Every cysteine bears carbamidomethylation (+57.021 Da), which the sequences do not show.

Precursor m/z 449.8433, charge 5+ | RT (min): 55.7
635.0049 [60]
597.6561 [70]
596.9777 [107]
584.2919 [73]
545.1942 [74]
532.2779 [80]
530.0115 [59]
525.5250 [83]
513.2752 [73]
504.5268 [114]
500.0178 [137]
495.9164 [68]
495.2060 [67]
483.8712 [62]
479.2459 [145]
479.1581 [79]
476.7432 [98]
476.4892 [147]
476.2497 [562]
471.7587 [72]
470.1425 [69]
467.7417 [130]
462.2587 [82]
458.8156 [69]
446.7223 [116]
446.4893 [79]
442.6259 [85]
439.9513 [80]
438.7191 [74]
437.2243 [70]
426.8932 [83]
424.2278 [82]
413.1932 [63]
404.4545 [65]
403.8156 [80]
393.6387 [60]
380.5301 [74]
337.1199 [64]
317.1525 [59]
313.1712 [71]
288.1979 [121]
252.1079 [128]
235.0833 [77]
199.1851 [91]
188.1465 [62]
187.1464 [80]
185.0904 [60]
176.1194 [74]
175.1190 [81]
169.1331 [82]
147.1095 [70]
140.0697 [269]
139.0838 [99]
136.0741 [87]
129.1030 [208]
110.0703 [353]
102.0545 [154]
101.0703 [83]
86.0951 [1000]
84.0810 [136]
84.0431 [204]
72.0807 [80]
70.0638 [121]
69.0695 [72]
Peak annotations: 84.0431 [immonium E-H2O], 84.0810 [immonium K-NH3], 86.0951 [immonium L/I], 101.0703 [immonium Q], 102.0545 [a1], 110.0703 [immonium H], 175.1190 [y1], 288.1979 [y2], 313.1712 [y5²⁺], 462.2587 [y8²⁺], 513.2752 [y13³⁺], 584.2919 [y10²⁺]
Likeliest peptide: ETINHLLEKEDGIQHAEIR
ID confidence: low, 50%
Not ruled out: other, low, 50%
Measured neutral mass: 2244.180 Da

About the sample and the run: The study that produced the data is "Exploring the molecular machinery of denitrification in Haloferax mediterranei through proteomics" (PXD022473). Origin (species): Haloferax mediterranei ATCC 33500. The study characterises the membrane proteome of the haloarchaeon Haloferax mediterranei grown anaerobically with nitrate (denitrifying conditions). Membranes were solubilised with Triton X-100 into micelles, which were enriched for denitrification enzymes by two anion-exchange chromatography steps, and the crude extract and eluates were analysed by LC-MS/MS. Sample details: strain: R-4 (ATCC 33500); material: membrane fraction (detergent micelles); genotype: wild type; treatment: anaerobic with 50 mM nitrate (denitrifying); time: 6 days anaerobic incubation; medium: 20% salt water with 0.5% yeast extract; extract: Triton X-100 solubilised membrane proteins; method: reversed-phase peptide LC, positive ESI QTOF, Auto MS/MS. The protein sample was treated with trypsin for digestion. The fragments were produced by CID.